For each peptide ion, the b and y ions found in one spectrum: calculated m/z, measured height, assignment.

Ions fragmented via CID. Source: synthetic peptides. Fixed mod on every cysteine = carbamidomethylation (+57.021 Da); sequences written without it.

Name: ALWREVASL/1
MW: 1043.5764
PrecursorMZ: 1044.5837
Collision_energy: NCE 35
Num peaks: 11
371.208 7 b3
389.239 1 y4
518.282 1 y5
527.309 65 b4
656.352 51 b5
674.383 23 y6
755.420 30 b6
826.457 62 b7
860.462 45 y7
913.489 100 b8
973.547 5 y8

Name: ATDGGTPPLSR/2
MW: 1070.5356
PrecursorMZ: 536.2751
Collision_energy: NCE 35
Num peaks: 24
173.092 3 b2
175.119 1 y1
262.151 3 y2
285.174 1 y5++
288.119 2 b3
335.698 1 y6++
345.140 3 b4
364.208 1 y7++
375.235 1 y3
402.162 5 b5
450.233 6 y9++
472.288 6 y4
500.757 4 y10++
503.210 37 b6
569.341 100 y5
600.262 1 b7
670.388 11 y6
697.315 1 b8
727.410 9 y7
784.431 8 y8
810.399 3 b9
897.431 1 b10
899.458 13 y9
1000.506 1 y10

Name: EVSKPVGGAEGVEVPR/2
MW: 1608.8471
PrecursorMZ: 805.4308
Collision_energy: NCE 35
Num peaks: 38
229.118 1 b2
272.172 4 y2
316.150 1 b3
371.240 5 y3
413.227 1 b9++
444.245 2 b4
457.241 1 y9++
500.283 3 y4
506.259 1 b11++
535.285 1 y11++
541.298 1 b5
583.812 5 y12++
599.351 1 y5
620.314 1 b13++
640.366 2 b6
647.859 13 y13++
656.373 11 y6
691.375 10 y14++
697.388 1 b7
718.375 1 b15++
740.910 7 y15++
754.409 1 b8
785.415 4 y7
825.446 1 b9
856.452 2 y8
913.474 7 y9
954.489 3 b10
970.495 21 y10
1011.511 1 b11
1069.564 4 y11
1110.579 2 b12
1166.616 100 y12
1239.622 4 b13
1294.711 1 y13
1338.690 3 b14
1381.743 1 y14
1435.743 1 b15
1480.812 1 y15

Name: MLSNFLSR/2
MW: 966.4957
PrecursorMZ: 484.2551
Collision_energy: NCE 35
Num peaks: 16
175.119 2 y1
245.132 25 b2
262.151 10 y2
318.677 1 y5++
332.164 4 b3
362.193 1 y6++
375.235 13 y3
418.735 3 y7++
446.207 2 b4
522.303 6 y4
593.275 5 b5
636.346 8 y5
706.359 6 b6
723.378 100 y6
793.391 1 b7
836.462 12 y7

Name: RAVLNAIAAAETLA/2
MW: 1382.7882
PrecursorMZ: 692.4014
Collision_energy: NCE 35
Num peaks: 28
203.139 2 y2
228.146 2 b2
304.187 4 y3
327.214 2 b3
405.253 2 b8++
433.229 10 y4
440.772 9 b9++
476.290 18 b10++
504.266 14 y5
540.812 31 b11++
554.341 5 b5
575.304 17 y6
591.336 100 b12++
625.378 46 b6
646.341 20 y7
647.878 72 b13++
738.462 32 b7
759.425 3 y8
809.499 29 b8
830.462 1 y9
880.536 43 b9
944.505 1 y10
951.573 33 b10
1057.589 1 y11
1080.616 21 b11
1156.657 1 y12
1181.664 15 b12
1294.748 1 b13

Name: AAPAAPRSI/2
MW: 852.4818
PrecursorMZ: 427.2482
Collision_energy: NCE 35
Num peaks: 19
132.102 1 y1
143.081 2 b2
219.134 1 y2
240.134 5 b3
272.166 1 y5++
318.185 1 b7++
356.211 100 y7++
361.701 2 b8++
375.235 1 y3
382.208 41 b5
391.730 2 y8++
472.288 51 y4
479.261 1 b6
543.325 18 y5
614.362 7 y6
635.362 1 b7
711.415 13 y7
722.394 1 b8
782.452 1 y8

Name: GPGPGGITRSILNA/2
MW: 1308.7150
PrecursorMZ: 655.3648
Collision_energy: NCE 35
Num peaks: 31
204.098 7 y2
212.103 3 b3
309.156 3 b4
317.182 10 y3
366.177 7 b5
397.219 4 b9++
423.199 7 b6
430.266 3 y4
440.735 5 b10++
497.277 19 b11++
501.291 5 y10++
517.298 8 y5
536.283 18 b7
549.817 47 y11++
553.819 63 b12++
578.328 27 y12++
610.841 100 b13++
626.854 21 y13++
637.330 46 b8
673.399 13 y6
774.447 39 y7
793.432 16 b9
880.464 10 b10
887.531 16 y8
944.552 20 y9
993.548 55 b11
1001.574 9 y10
1098.627 9 y11
1106.632 67 b12
1155.648 17 y12
1220.675 1 b13

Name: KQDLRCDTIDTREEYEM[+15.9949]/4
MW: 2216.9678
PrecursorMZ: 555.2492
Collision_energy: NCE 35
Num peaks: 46
166.053 7 y1
214.462 1 b5+++
243.140 1 b4++
257.161 1 b2
295.096 3 y2
306.148 1 b7+++
321.190 1 b5++
339.831 1 b8+++
372.188 5 b3
377.526 1 b9+++
401.205 1 b6++
415.868 1 b10+++
449.550 1 b11+++
458.159 7 y3
485.272 1 b4
487.200 9 y7++
544.598 5 b13+++
544.714 5 y8++
565.785 1 b9++
578.575 1 y13+++
587.613 22 b14+++
601.256 1 y9++
616.270 3 y14+++
623.298 37 b10++
641.373 1 b5
651.780 1 y10++
654.612 2 y15+++
673.822 2 b11++
684.981 100 b16+++
697.298 3 y16+++
709.293 1 y11++
716.244 1 y5
789.308 1 y12++
801.404 1 b6
816.394 1 b13++
867.359 1 y13++
872.345 1 y6
880.915 1 b14++
916.431 1 b7
962.447 2 b15++
973.393 1 y7
981.414 1 y15++
1017.478 1 b8
1045.444 1 y16++
1088.420 1 y8
1245.589 1 b10

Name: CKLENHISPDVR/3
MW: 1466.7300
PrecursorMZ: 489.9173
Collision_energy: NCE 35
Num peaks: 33
145.070 1 b2++
175.119 4 y1
195.111 1 y3++
243.637 4 y4++
266.133 1 b4++
274.187 43 y2
287.153 1 y5++
289.133 2 b2
323.155 1 b5++
343.695 1 y6++
389.214 4 y3
391.684 52 b6++
402.217 3 b3
412.225 4 y7++
448.226 45 b7++
469.246 19 y8++
486.267 2 y4
531.260 6 b4
533.767 3 y9++
540.269 1 b9++
573.299 100 y5
590.309 27 y10++
597.782 37 b10++
645.302 3 b5
647.316 2 b11++
654.357 2 y11++
686.383 21 y6
782.361 12 b6
823.442 1 y7
895.445 1 b7
937.485 1 y8
982.477 1 b8
1179.612 1 y10

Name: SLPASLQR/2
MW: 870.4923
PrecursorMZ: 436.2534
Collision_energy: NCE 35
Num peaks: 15
175.119 1 y1
201.123 4 b2
252.150 1 y4++
298.176 1 b3
303.178 1 y2
336.195 100 y6++
369.213 1 b4
392.737 1 y7++
416.262 1 y3
456.245 1 b5
503.294 1 y4
569.329 1 b6
574.331 1 y5
671.383 15 y6
697.388 1 b7

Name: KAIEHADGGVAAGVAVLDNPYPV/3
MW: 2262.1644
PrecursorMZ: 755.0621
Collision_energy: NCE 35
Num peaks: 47
215.139 2 y2
313.223 1 b3
378.202 1 y3
383.198 1 b7++
440.220 1 b9++
442.266 1 b4
475.255 1 y4
525.272 2 b11++
560.791 3 b12++
579.325 1 b5
589.298 3 y5
589.302 3 b13++
638.836 10 b14++
650.362 1 b6
674.354 11 b15++
704.325 3 y6
723.889 11 b16++
765.389 1 b7
780.431 12 b17++
817.409 4 y7
822.410 1 b8
837.944 4 b18++
879.432 1 b9
894.966 8 b19++
911.460 1 y19++
916.477 3 y8
943.492 2 b20++
975.981 1 y20++
978.500 1 b10
987.515 4 y9
1025.024 100 b21++
1032.523 1 y21++
1049.537 1 b11
1073.550 2 b22++
1086.583 1 y10
1120.575 1 b12
1143.604 1 y11
1177.596 1 b13
1214.642 1 y12
1276.664 1 b14
1285.679 1 y13
1347.702 1 b15
1384.747 1 y14
1441.769 1 y15
1446.770 1 b16
1498.790 1 y16
1674.881 1 b18

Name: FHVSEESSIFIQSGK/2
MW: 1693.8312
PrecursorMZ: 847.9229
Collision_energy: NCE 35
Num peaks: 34
285.135 53 b2
291.166 9 y3
384.203 52 b3
419.225 15 y4
440.250 1 y8++
452.196 1 b8++
471.235 6 b4
532.309 18 y5
548.288 1 y10++
582.272 10 b10++
600.278 16 b5
612.809 1 y11++
656.325 1 y12++
679.377 49 y6
705.859 2 y13++
729.320 27 b6
746.359 2 b13++
774.870 36 b14++
792.461 16 y7
816.352 18 b7
879.493 20 y8
903.384 10 b8
966.525 37 y9
1016.468 25 b9
1095.568 37 y10
1163.537 23 b10
1224.611 22 y11
1276.621 31 b11
1311.643 100 y12
1404.679 15 b12
1410.711 91 y13
1491.711 4 b13
1547.770 1 y14
1548.733 3 b14

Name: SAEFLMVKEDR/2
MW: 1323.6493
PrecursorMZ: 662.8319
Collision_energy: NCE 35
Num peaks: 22
288.119 14 b3
290.146 32 y2
389.200 5 y6++
419.188 26 y3
435.187 14 b4
445.742 10 y7++
518.263 1 b9++
519.276 55 y8++
547.283 53 y4
548.271 31 b5
583.797 51 y9++
619.316 10 y10++
646.352 57 y5
679.312 9 b6
777.392 100 y6
778.380 49 b7
890.476 55 y7
906.475 2 b8
1035.518 32 b9
1037.545 24 y8
1150.545 25 b10
1166.587 7 y9